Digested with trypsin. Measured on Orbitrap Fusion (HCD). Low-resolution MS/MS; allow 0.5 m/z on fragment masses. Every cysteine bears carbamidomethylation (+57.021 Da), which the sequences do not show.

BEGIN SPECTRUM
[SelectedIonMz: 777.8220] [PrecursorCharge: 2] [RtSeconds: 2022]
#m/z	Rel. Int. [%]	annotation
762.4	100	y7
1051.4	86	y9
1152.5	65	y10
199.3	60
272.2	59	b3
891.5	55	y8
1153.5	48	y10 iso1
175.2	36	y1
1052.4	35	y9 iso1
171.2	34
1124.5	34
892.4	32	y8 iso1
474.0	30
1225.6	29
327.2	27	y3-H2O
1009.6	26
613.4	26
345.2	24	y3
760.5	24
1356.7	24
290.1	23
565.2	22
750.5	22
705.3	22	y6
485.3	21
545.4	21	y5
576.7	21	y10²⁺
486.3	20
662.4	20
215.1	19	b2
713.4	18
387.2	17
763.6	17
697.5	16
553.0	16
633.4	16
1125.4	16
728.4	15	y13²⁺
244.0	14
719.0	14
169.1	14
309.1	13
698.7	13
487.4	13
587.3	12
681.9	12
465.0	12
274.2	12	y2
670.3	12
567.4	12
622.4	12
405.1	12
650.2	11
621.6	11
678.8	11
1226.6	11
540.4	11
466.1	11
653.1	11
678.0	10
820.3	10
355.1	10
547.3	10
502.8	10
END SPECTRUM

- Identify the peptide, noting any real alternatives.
  VDGMTCEGCAEAVR
Reliability: very high